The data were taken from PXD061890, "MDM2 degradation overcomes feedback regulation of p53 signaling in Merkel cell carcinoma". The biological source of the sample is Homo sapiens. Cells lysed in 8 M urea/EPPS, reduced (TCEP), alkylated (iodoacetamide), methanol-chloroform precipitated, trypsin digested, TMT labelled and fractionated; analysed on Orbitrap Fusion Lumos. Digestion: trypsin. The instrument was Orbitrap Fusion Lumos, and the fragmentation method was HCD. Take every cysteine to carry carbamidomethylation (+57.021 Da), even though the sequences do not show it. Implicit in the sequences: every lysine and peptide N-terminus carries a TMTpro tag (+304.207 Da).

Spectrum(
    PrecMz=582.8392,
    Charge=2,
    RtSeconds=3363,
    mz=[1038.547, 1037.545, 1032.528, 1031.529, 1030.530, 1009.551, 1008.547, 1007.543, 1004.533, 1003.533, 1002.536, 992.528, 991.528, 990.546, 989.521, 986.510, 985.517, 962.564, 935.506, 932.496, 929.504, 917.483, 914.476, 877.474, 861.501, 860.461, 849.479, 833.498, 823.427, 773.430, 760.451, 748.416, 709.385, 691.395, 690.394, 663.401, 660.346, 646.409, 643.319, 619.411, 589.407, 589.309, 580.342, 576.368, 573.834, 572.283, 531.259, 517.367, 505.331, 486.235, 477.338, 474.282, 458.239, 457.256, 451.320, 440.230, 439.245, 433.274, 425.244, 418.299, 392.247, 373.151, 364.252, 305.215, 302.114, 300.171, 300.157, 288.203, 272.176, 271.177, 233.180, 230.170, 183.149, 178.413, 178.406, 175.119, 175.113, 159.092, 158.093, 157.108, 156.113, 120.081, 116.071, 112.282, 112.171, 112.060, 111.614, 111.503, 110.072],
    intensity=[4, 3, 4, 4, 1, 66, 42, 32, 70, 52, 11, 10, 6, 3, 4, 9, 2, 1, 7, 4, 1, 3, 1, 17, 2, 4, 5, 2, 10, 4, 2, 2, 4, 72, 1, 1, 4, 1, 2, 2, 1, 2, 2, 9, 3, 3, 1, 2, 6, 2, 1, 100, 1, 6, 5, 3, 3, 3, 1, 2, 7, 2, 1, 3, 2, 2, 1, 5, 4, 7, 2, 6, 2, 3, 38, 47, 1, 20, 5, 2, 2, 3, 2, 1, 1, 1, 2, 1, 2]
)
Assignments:
ion	m/z
y3	474.282
b4	691.395
y1	175.119
W immonium	159.092
b5	877.474
b3	576.368
y2-NH3	271.177
b1	392.247
y3-NH3	457.256
b2	505.331
a5	849.479
y1-NH3	158.093
y2	288.203
y6	773.430
int WL-CO	272.176
y5	660.346
cleaved tag	305.215
y4-NH3	572.283
prec-H2O^2	573.834
y4	589.309
int WL	300.171
int ADW	373.151
y5-NH3	643.319
int DW	302.114
int IADW	486.235
y1-H2O	157.108
a2	477.338
a1	364.252
a4	663.401
int IAD	300.157
Possible identities:
  SIADWLR (99%)
Modifications: only the fixed ones | Explained intensity: 43% | From protein: Anaphase-promoting complex subunit 1 (ANAPC1, Q9H1A4) | Location: 1382-1388 | Observed mass: 1163.664 Da | Order taken from the database: none